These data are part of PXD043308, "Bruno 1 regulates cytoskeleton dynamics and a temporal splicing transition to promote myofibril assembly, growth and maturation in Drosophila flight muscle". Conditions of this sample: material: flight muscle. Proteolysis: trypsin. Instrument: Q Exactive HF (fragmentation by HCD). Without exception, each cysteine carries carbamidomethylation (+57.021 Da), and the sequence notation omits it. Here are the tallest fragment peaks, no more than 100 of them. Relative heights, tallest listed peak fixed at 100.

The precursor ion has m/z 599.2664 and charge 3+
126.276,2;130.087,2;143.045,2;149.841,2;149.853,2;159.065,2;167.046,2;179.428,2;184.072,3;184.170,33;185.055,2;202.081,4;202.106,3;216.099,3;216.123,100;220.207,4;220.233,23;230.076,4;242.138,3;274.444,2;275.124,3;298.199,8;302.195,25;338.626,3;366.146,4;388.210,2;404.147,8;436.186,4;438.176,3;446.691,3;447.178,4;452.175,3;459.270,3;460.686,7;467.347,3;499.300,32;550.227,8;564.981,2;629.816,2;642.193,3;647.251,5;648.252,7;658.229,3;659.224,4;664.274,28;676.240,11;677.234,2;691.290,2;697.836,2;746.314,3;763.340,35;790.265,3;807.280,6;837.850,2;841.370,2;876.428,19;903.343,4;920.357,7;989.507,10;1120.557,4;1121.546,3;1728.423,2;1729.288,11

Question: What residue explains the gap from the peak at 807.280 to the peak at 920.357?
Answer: The match is leucine or isoleucine (L/I): gap 113.077, residue mass 113.084.

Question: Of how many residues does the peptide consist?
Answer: Residues: 15.

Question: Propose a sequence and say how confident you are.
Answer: NDGDHHMLIVNNCEK (confidence 99%)

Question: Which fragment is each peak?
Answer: y1-NH3 (130.087); a2 (202.081); b2 (230.076); b6^2 (338.626); b7^2 (404.147); y3 (436.186); b8-NH3^2 (452.175); b8^2 (460.686); y4 (550.227); y5-NH3 (647.251); a6 (648.252); b6-H2O (658.229); b6-NH3 (659.224); y5 (664.274); b6 (676.240); y11^2 (697.836); y6-NH3 (746.314); y6 (763.340); b7-NH3 (790.265); b7 (807.280); y14^2 (841.370); y7 (876.428); b8-NH3 (903.343); b8 (920.357); y8 (989.507); y9 (1120.557)

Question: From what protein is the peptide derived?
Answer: Protein Obscurin (Obsc, A8DYP0), residues 2665 to 2679.

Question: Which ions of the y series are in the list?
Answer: y3, y4, y5, y6, y7, y8, y9, y11 and y14.

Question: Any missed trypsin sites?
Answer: None were missed.

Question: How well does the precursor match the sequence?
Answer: The calculated m/z is 599.2665, so the error is -0.2 ppm.